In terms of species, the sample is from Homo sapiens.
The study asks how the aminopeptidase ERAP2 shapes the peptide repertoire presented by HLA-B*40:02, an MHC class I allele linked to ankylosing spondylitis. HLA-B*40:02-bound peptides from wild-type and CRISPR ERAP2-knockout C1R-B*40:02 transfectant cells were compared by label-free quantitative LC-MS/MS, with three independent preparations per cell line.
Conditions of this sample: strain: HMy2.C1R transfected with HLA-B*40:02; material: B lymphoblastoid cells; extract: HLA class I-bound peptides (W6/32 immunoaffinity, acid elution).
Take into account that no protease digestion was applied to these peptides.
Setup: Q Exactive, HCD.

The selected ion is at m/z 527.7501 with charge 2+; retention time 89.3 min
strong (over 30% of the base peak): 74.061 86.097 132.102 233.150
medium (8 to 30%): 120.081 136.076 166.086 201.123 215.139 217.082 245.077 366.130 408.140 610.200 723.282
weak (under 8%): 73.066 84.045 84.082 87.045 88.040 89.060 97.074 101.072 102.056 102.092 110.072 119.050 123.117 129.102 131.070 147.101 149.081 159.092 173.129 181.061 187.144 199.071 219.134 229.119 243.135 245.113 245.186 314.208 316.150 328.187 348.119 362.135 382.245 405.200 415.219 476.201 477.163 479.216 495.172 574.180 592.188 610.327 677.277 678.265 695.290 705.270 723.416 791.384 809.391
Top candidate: DEYSDLVTL - very high, 99%
Mods: none; Chemical formula: C46H71N9O19; Mass error: -0.9 ppm; Matched intensity: 75%; From protein: Ras GTPase-activating-like protein IQGAP1 (IQGAP1, P46940); Position in protein: 1282-1290; Measured neutral mass: 1053.486 Da; Order not fixed by the main ion series: D1-E2
Annotated peaks:
- 86.097: immonium L/I
- 233.150: y(2)
- 132.102: y(1)
- 74.061: immonium T
- 217.082: a(2)
- 245.077: b(2)
- 136.076: immonium Y
- 215.139: y(2)-H2O
- 723.282: b(6)
- 610.200: b(5)
- 366.130: YSD internal
- 408.140: b(3)
- 201.123: VT internal
- 316.150: SDL internal
- 592.188: b(5)-H2O
- 695.290: a(6)
- 84.045: immonium E-H2O
- 348.119: YSD-H2O internal
- 229.119: DL internal
- 102.056: immonium E
- 479.216: YSDL internal
- 495.172: b(4)
- 705.270: b(6)-H2O
- 314.208: y(3)-H2O
- 477.163: b(4)-H2O
- 415.219: SDLV internal
- 173.129: VT-CO internal
- 328.187: DLV internal
- 88.040: a(1)